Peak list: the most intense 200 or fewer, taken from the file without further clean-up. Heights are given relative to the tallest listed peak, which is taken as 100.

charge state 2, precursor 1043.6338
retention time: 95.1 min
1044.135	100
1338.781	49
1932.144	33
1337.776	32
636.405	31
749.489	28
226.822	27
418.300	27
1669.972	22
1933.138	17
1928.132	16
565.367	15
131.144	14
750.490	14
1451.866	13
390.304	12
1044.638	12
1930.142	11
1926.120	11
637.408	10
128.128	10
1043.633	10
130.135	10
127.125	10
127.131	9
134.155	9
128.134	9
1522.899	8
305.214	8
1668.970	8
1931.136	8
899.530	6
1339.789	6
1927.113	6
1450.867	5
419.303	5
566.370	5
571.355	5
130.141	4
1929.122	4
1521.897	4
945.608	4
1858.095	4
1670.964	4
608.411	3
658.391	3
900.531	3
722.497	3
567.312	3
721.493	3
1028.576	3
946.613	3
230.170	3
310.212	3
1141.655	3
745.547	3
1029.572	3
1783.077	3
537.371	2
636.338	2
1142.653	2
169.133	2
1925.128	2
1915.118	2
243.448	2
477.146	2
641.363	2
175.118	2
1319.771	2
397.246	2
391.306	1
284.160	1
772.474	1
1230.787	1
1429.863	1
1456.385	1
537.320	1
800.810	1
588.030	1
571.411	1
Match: (tmtpro)-IFALPVIEQISPVLSR
How sure: 99%
PTMs: a TMTpro tag on the N-terminus; Mass error: +0.4 ppm; Explained intensity: 55%; Bonds covered: 10 of 15; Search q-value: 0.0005; Order not shown by the fragments: P5-V6, Q9-I10, P12-S15
Peak labels: reporter ion (127.125) | reporter ion (127.131) | reporter ion (128.128) | reporter ion (128.134) | reporter ion (130.135) | reporter ion (130.141) | reporter ion (131.144) | reporter ion (134.155) | y1 (175.118) | SPV internal (284.160) | whole tag (305.214) | LPV internal (310.212) | a1 (390.304) | a1 M+1 (391.306) | ISPV internal (397.246) | b1 (418.300) | b1 M+1 (419.303) | a2 (537.371) | b2 (565.367) | b2 M+1 (566.370) | PVIEQ internal (567.312) | y5 (571.355) | a3 (608.411) | b3 (636.405) | b3 M+1 (637.408) | y6-NH3 (641.363) | y6 (658.391) | a4 (721.493) | b4 (749.489) | b4 M+1 (750.490) | y8 (899.530) | y8 M+1 (900.531) | b6 (945.608) | b6 M+1 (946.613) | y9 (1028.576) | y9 M+1 (1029.572) | p²⁺ (1043.633) | y10 (1141.655) | y10 M+1 (1142.653) | y12-H2O (1319.771) | y12 (1337.776) | y12 M+1 (1338.781) | y12 M+2 (1339.789) | y13 (1450.867) | y14 (1521.897) | y15 (1668.970)

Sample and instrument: Peptides were produced with trypsin as the protease. Data were collected on Orbitrap Fusion Lumos.